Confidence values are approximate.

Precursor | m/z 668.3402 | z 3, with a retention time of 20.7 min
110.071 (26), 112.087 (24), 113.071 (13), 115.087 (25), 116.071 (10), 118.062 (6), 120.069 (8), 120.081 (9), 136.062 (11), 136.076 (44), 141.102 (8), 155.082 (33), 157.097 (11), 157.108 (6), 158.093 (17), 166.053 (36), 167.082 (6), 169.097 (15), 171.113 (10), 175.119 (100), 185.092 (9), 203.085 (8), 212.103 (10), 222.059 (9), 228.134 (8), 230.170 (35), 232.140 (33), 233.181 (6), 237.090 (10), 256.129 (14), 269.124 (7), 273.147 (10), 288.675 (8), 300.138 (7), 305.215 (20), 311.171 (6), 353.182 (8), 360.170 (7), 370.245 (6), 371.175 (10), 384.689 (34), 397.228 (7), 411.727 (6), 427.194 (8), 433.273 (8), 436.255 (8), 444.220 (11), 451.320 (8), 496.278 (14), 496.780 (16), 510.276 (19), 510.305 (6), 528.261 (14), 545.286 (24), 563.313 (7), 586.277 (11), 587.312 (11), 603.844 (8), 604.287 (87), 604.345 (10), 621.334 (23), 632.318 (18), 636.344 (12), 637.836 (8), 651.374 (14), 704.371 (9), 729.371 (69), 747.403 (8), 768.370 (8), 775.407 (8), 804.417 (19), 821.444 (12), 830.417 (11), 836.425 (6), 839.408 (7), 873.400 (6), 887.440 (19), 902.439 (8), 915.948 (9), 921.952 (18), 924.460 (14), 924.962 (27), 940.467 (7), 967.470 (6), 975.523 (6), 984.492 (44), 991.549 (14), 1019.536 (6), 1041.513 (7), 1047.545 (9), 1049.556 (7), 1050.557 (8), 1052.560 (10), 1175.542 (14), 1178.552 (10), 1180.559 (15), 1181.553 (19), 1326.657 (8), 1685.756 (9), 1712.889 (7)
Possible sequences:
#1 [+304.2071]-RDTSGPTPGTPSPAMAR 90%
PTMs: a TMTpro tag on the N-terminus
Elemental formula: C77[13C]7H140N24[15N]2O28S
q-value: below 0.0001
Peak identities: 175.119 y1, 729.371 y7, 984.492 y10, 112.087 imm R-NH3, 545.286 y5, 305.215 intact tag, 887.440 y9, 510.276 b7++, 804.417 b5-NH3, 632.318 y6, 158.093 y1-NH3, 256.129 internal-GPT, 991.549 a7, 528.261 y5-NH3, 821.444 b5, 444.220 y9++, 830.417 y8, 587.312 b9++, 371.175 internal-PAMA, 273.147 y5++, 353.182 internal-GPTP, 1326.657 y14, 637.836 b10++, 288.675 b2++, 300.138 internal-PAM, 360.170 y3-NH3, 967.470 y10-NH3, 157.108 y1-H2O, 1019.536 b7

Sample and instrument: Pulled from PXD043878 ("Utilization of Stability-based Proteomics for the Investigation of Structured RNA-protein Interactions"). Sample species: Homo sapiens. Experimental condition: strain: LNCaP; material: nuclear lysate. The peptides come from proteins digested with trypsin. Mass spectrometer Orbitrap Exploris 480, fragmentation HCD.